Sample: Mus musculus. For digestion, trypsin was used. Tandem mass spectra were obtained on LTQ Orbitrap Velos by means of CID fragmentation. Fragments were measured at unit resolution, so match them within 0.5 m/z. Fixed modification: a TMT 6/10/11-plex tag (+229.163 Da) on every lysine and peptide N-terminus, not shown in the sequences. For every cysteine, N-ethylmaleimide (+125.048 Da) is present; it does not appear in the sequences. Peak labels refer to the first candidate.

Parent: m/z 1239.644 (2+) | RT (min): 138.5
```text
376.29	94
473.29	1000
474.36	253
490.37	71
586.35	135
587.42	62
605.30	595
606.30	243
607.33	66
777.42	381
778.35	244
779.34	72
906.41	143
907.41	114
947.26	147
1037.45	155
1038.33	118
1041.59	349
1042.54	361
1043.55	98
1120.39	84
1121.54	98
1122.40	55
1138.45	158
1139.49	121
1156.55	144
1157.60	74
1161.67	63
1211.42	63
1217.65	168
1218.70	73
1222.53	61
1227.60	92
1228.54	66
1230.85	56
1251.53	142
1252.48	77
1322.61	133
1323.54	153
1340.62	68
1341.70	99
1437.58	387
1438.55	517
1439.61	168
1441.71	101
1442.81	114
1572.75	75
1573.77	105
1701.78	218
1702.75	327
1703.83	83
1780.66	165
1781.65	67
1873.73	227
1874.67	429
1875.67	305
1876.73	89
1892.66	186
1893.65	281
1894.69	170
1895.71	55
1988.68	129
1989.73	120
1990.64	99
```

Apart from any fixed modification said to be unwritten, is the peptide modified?
The answer is no.

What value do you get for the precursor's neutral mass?
Mass (neutral) 2477.273 Da, computed as (m/z − 1.00728) × 2.

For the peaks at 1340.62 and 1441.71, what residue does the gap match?
The two peaks differ by 101.09; this matches threonine (T), residue mass 101.05.

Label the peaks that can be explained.
mz,ion
473.29,y2
605.30,b3
1437.58,b11
777.42,b5
1042.54,y16-H2O++
1041.59,y6
474.36,y2 isotope
778.35,b5 isotope
606.30,b3 isotope
1873.73,y14
1701.78,y12
1892.66,b14
1138.45,b8
1037.45,b7
1156.55,y7
906.41,b6
1251.53,b9
586.35,y3
1322.61,b10
1139.49,b8 isotope
1038.33,b7 isotope
1442.81,y10 isotope
1441.71,y10
376.29,y1
1227.60,y8
1120.39,b8-H2O
1252.48,b9 isotope
1572.75,y11
1157.60,y7 isotope
490.37,b2
1340.62,y9
1228.54,y8 isotope

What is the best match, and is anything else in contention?
- FLDGDEMTLADCNLLPK: 0.99

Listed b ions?
b2, b3, b5, b6, b7, b8, b9, b10, b11 and b14.

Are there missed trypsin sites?
Missed cleavages: none.

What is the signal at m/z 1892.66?
The m/z 1892.66 peak is b14, meaning the first 14 residues (FLDGDEMTLADCNL), charge 1+.